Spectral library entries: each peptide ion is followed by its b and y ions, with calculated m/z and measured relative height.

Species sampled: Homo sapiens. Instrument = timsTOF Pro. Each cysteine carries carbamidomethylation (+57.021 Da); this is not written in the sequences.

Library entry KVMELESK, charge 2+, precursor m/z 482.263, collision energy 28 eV
(234.145,8662)(y2)  (359.211,3120)(b3)  (363.187,6436)(y3)  (476.271,4014)(y4)  (488.254,2803)(b4)
(601.338,5542)(b5)  (605.314,6880)(y5)  (730.380,10000)(b6)  (736.355,8345)(y6)  (817.412,8027)(b7)
(835.423,3950)(y7)

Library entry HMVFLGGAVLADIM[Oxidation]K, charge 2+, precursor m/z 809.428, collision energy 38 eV
(269.107,4487)(b2)  (368.175,8896)(b3)  (407.232,8506)(y3)  (522.259,7007)(y4)  (593.296,7324)(y5)
(628.328,10000)(b5)  (685.349,1654)(b6)  (706.380,5747)(y6)  (742.370,5356)(b7)  (805.449,7480)(y7)
(813.408,5117)(b8)  (912.476,4724)(b9)  (990.529,5039)(y10)  (1025.560,4568)(b10)  (1096.597,4646)(b11)
(1103.613,4883)(y11)  (1211.624,3857)(b12)  (1250.681,5117)(y12)  (1349.750,4568)(y13)

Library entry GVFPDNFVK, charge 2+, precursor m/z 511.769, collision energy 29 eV
(246.181,5112)(y2)  (393.250,5747)(y3)  (507.293,5654)(y4)  (622.320,4888)(y5)  (719.372,10000)(y6)
(866.441,2896)(y7)

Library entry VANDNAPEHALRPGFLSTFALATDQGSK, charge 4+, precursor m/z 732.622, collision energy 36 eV
(534.252,5679)(y5)  (635.299,8711)(y6)  (706.337,6064)(y7)  (819.421,10000)(y8)  (820.420,2839)(y16^2)
(890.458,7095)(y9)  (898.471,2903)(y17^2)  (945.977,5742)(b18^2)  (1019.511,4517)(b19^2)  (1037.526,5161)(y10)
(1055.029,6646)(b20^2)  (1138.574,3547)(y11)  (1172.108,4902)(y22^2)

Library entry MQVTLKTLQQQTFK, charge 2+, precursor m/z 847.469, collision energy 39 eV
(395.229,7793)(y3)  (523.287,9448)(y4)  (651.346,10000)(y5)  (779.405,5747)(y6)  (1043.592,7954)(b9)
(1171.650,3071)(b10)  (1299.709,2678)(b11)

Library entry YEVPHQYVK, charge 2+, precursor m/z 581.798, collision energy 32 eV
(246.181,983)(y2)  (293.113,5156)(b2)  (392.182,1114)(b3)  (409.245,1292)(y3)  (489.234,782)(b4)
(537.303,1956)(y4)  (626.293,1599)(b5)  (674.362,7275)(y5)  (754.352,841)(b6)  (771.415,10000)(y6)
(870.483,1422)(y7)  (917.415,1042)(b7)  (999.526,2050)(y8)  (1016.484,509)(b8)